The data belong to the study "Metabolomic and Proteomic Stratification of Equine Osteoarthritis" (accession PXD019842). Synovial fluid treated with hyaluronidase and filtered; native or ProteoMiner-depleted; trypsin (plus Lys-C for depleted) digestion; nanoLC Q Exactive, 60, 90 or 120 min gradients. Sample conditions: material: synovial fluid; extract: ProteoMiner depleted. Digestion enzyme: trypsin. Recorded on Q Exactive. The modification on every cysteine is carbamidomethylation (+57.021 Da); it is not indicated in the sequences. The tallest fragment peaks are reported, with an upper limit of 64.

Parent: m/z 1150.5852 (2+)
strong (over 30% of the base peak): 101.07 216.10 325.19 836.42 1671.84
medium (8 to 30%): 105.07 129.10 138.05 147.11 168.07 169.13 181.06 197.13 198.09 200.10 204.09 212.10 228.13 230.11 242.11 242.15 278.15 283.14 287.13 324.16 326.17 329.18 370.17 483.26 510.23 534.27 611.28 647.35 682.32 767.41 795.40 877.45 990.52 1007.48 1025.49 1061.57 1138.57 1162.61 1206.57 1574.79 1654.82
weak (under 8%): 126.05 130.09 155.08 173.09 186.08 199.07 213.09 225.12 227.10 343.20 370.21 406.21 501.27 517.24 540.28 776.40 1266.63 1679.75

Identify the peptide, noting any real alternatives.
SQLQTAPPEWTALTEIQQMK (0.99)

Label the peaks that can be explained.
101.07 is Q immonium; 129.10 is y(1)-H2O; 130.09 is y(1)-NH3; 147.11 is y(1); 155.08 is internal TA-H2O; 173.09 is internal TA; 198.09 is b(2)-H2O; 199.07 is b(2)-NH3; 212.10 is internal QT-H2O; 216.10 is b(2); 227.10 is internal PE; 230.11 is internal QT; 242.15 is internal QL; 278.15 is y(2); 324.16 is internal PPE; 325.19 is internal LQT-H2O; 329.18 is b(3); 343.20 is internal LQT; 370.21 is internal QLQ; 406.21 is y(3); 510.23 is internal PPEW; 517.24 is y(4)-NH3; 534.27 is y(4); 540.28 is b(5)-H2O; 611.28 is internal PPEWT; 647.35 is y(5); 682.32 is internal PPEWTA; 776.40 is y(6); 836.42 is y(14)++; 877.45 is y(7); 990.52 is y(8); 1061.57 is y(9); 1162.61 is y(10); 1574.79 is y(13); 1654.82 is y(14)-NH3; 1671.84 is y(14)

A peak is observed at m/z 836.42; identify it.
At m/z 836.42 the ion is y(14)++, which denotes the last 14 residues (PPEWTALTEIQQMK), charge 2+.

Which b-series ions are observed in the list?
b2 and b3.